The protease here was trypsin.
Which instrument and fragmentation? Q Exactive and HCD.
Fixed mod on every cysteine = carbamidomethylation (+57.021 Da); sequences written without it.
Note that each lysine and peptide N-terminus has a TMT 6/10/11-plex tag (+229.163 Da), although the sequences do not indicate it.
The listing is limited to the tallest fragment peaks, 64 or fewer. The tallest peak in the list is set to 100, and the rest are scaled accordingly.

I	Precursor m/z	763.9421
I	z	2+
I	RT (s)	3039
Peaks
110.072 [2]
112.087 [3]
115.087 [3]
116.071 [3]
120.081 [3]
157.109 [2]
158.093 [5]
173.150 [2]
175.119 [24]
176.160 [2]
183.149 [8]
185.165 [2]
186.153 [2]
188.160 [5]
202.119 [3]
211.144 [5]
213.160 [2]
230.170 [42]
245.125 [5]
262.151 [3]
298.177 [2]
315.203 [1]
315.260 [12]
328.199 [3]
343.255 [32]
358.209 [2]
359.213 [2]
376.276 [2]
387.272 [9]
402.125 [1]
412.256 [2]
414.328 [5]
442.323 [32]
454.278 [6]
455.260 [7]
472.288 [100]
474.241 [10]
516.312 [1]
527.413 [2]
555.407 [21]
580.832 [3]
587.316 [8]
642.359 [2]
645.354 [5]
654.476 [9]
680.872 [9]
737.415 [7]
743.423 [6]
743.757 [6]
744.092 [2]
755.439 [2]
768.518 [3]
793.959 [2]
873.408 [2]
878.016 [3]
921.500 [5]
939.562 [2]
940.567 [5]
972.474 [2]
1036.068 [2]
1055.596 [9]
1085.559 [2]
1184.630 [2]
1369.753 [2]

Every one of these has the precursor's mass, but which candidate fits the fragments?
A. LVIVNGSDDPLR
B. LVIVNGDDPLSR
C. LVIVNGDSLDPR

Answer: B (LVIVNGDDPLSR). Matching b and y ions: 10 for A, 15 for B and 12 for C.

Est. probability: 0.99
Ions assigned: {"112.087": "immonium R-NH3", "157.109": "y1-H2O", "158.093": "y1-NH3", "175.119": "y1", "183.149": "int PL-CO", "185.165": "int VI-CO", "211.144": "int PL", "213.160": "int VI", "230.170": "whole tag", "245.125": "y2-NH3", "262.151": "y2", "298.177": "int PLS", "315.260": "a1", "343.255": "b1", "358.209": "y3-NH3", "402.125": "int NGDD", "414.328": "a2", "442.323": "b2", "454.278": "y4-H2O", "455.260": "y4-NH3", "472.288": "y4", "527.413": "a3", "555.407": "b3", "587.316": "y5", "654.476": "b4", "768.518": "b5", "873.408": "y8", "940.567": "b7", "972.474": "y9", "1055.596": "b8", "1085.559": "y10", "1184.630": "y11"}